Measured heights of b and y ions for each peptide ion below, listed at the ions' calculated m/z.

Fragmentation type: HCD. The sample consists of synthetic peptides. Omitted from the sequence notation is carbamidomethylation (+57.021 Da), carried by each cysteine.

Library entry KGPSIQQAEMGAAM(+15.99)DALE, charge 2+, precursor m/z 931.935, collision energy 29
<pre>
148.0604 52.8 <y1>
261.1445 46.6 <y2>
483.2926 31.2 <b5>
564.2793 42.5 <b11++>
599.7979 35.8 <b12++>
611.3511 29.2 <b6>
635.3165 36.5 <b13++>
708.8341 19.2 <b14++>
739.4097 31.4 <b7>
766.3476 100.0 <b15++>
793.3397 16.4 <y8>
801.8661 47.9 <b16++>
810.4468 41.6 <b8>
939.4894 65.0 <b9>
1070.5299 49.4 <b10>
1127.5514 19.8 <b11>
1198.5885 63.0 <b12>
1269.6256 44.8 <b13>
</pre>

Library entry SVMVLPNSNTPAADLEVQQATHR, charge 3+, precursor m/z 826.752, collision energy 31
<pre>
175.1190 13.4 <y1>
312.1779 3.8 <y2>
318.1482 100.0 <b3>
413.2256 6.4 <y3>
417.2166 57.1 <b4>
484.2627 7.0 <y4>
530.3007 10.2 <b5>
612.3212 9.2 <y5>
718.3680 14.0 <y13++>
740.3798 13.0 <y6>
768.8919 4.1 <y14++>
839.4482 10.4 <y7>
869.4294 7.5 <y16++>
926.4508 5.6 <y17++>
968.4908 9.4 <y8>
974.9772 99.5 <y18++>
1031.5193 13.2 <y19++>
1081.0535 4.3 <y20++>
1081.5748 11.5 <y9>
1196.6018 11.0 <y10>
1267.6389 7.9 <y11>
1338.6760 3.1 <y12>
1435.7288 51.1 <y13>
1536.7765 4.7 <y14>
1650.8195 3.5 <y15>
</pre>

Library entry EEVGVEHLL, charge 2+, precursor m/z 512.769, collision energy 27
<pre>
132.1019 3.6 <y1>
245.1860 2.1 <y2>
259.0925 32.9 <b2>
305.6816 0.8 <y5++>
334.1923 1.5 <y6++>
358.1609 3.4 <b3>
382.2449 10.6 <y3>
383.7265 32.3 <y7++>
390.6798 0.9 <b7++>
415.1823 1.5 <b4>
448.2478 0.8 <y8++>
511.2875 39.9 <y4>
514.2507 0.7 <b5>
610.3559 13.6 <y5>
643.2933 0.5 <b6>
667.3774 100.0 <y6>
766.4457 43.7 <y7>
780.3522 1.2 <b7>
893.4363 0.8 <b8>
895.4883 1.7 <y8>
</pre>

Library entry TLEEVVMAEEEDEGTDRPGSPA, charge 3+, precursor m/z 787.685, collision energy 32
<pre>
187.1077 100.0 <y2>
215.1390 82.3 <b2>
344.1816 31.1 <b3>
428.2140 16.5 <y5>
473.2242 46.4 <b4>
572.2926 23.0 <b5>
584.3151 22.2 <y6>
671.3610 23.4 <b6>
699.3420 13.4 <y7>
857.4112 39.6 <y9>
986.4537 19.1 <y10>
1101.4807 21.2 <y11>
1359.5659 13.8 <y13>
</pre>

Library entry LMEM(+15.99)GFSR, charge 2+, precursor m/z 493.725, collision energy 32
<pre>
175.1190 7.5 <y1>
245.1318 28.6 <b2>
262.1510 16.6 <y2>
307.1418 3.6 <y5++>
371.6631 4.5 <y6++>
374.1744 7.1 <b3>
409.2194 8.0 <y3>
437.1833 14.2 <y7++>
466.2408 57.4 <y4>
521.2098 0.8 <b4>
613.2762 40.5 <y5>
725.2997 3.8 <b6>
742.3188 100.0 <y6>
873.3593 34.1 <y7>
</pre>

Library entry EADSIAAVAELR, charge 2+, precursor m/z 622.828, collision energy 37
<pre>
175.1190 13.9 <y1>
201.0870 9.8 <b2>
288.2030 25.5 <y2>
316.1139 4.3 <b3>
403.1460 4.7 <b4>
417.2456 4.3 <y3>
488.2827 15.8 <y4>
516.2300 0.7 <b5>
587.3511 18.5 <y5>
658.3882 39.9 <y6>
729.4254 100.0 <y7>
842.5094 14.0 <y8>
929.5414 12.6 <y9>
1044.5684 12.8 <y10>
1115.6055 1.0 <y11>
</pre>

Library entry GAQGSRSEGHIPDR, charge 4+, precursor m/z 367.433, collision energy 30
<pre>
129.0659 12.6 <b2>
175.1190 36.2 <y1>
194.1030 4.7 <y3++>
250.6450 1.2 <y4++>
257.1244 0.4 <b3>
290.1459 3.5 <y2>
314.1459 1.1 <b4>
319.1745 3.3 <y5++>
347.6852 2.1 <y6++>
385.1951 0.4 <y10+++>
387.1987 100.0 <y3>
404.2023 8.0 <y11+++>
446.8885 2.0 <y12+++>
455.7225 2.1 <y8++>
500.2827 20.3 <y4>
577.2891 1.5 <y10++>
605.7998 6.2 <y11++>
637.3416 1.2 <y5>
694.3631 1.0 <y6>
773.3536 1.6 <b8>
830.3751 1.5 <b9>
</pre>

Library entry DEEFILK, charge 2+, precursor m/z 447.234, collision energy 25
<pre>
147.1128 42.0 <y1>
245.0768 55.4 <b2>
260.1969 36.5 <y2>
373.2809 10.4 <y3>
374.1194 11.3 <b3>
389.7209 8.7 <y6++>
520.3494 33.1 <y4>
521.1878 9.6 <b4>
649.3920 100.0 <y5>
</pre>